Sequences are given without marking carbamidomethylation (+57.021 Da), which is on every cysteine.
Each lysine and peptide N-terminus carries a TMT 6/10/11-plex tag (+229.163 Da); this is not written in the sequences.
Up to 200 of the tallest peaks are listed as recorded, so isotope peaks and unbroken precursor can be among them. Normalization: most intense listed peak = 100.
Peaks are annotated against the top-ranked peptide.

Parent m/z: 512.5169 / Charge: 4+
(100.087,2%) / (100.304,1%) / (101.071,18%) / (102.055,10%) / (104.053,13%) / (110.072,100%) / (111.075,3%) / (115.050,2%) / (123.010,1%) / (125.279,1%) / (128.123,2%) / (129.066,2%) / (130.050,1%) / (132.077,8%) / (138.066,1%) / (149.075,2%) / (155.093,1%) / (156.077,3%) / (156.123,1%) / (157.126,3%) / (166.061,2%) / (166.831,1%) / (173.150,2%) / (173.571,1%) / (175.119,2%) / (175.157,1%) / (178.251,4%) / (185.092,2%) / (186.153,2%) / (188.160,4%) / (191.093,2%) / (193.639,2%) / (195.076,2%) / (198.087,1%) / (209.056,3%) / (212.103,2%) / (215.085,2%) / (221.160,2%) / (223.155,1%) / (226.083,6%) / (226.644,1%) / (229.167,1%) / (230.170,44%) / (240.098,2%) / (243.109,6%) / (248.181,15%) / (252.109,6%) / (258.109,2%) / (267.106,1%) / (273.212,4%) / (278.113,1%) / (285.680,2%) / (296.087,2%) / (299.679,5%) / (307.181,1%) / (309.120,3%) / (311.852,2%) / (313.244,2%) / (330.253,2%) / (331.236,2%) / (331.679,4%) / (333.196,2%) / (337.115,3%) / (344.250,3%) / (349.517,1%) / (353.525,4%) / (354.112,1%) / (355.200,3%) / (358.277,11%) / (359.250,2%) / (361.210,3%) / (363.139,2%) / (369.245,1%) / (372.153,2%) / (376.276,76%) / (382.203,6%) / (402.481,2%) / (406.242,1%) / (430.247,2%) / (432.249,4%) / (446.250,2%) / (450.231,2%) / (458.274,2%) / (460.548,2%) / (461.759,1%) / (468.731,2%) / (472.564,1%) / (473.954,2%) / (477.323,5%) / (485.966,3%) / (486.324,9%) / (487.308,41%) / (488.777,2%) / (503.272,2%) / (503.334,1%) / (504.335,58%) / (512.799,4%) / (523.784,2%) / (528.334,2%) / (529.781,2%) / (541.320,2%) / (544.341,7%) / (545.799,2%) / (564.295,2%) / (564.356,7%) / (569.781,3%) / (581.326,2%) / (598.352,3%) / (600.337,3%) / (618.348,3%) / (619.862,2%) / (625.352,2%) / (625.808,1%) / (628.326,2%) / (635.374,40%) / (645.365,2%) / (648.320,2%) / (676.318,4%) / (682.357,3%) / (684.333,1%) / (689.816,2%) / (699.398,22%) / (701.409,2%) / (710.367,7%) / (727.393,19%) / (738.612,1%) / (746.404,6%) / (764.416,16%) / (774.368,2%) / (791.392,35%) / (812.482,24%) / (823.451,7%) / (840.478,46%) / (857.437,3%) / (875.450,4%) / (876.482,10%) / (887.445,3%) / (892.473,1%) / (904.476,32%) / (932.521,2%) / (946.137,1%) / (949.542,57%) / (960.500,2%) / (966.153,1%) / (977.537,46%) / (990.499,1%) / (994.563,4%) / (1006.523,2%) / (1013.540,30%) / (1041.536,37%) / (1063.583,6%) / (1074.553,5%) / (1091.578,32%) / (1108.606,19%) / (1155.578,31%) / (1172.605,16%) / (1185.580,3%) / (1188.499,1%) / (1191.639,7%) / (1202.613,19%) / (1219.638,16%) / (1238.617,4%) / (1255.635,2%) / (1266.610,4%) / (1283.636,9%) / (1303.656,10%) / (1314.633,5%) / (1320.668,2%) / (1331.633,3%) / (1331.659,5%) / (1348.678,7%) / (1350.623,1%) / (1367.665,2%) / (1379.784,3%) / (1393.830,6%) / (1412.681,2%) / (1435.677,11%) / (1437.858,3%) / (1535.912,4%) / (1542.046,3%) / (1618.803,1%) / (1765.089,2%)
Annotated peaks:
immonium Q 101.071
immonium E 102.055
immonium M 104.053
immonium H 110.072
immonium H M+1 111.075
tag reporter 128.123
b1²⁺ 193.639
tag ion 230.170
int QE-H2O 240.098
int NQ 243.109
int HN 252.109
int QE 258.109
b3²⁺ 331.679
a1 358.277
y1-NH3 359.250
int NQE 372.153
y1 376.276
y2-H2O 486.324
y2-NH3 487.308
y2 504.335
b7-NH3²⁺ 569.781
b3-CH4SO 598.352
y3-NH3 618.348
y3 635.374
b4-CH4SO 727.393
y4-H2O 746.404
y4 764.416
b4-NH3 774.368
b4 791.392
b5-CH4SO 840.478
y5-NH3 875.450
a5 876.482
b5-NH3 887.445
y5 892.473
b5 904.476
b6-CH4SO 977.537
y6 1006.523
a6 1013.540
b6 1041.536
b7-CH4SO 1091.578
b7 1155.578
b8-CH4SO 1219.638
a8 1255.635
b8-NH3 1266.610
b8 1283.636
b9-CH4SO 1348.678
b9 1412.681
Assignment: RM(ox)EELHNQEMQK (firm)
Mods: oxidation on M2
Matched intensity: 62%
Cleavages seen: 10 of 11
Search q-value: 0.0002
Source protein: Splicing factor, proline- and glutamine-rich (SFPQ, P23246)
Protein positions: 548-559
Organism: Homo sapiens

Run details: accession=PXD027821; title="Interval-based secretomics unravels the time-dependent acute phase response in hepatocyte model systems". Source species: Homo sapiens. The sample: material: secretome (cell culture supernatant). Proteins were proteolysed with trypsin. MS instrument: Q Exactive.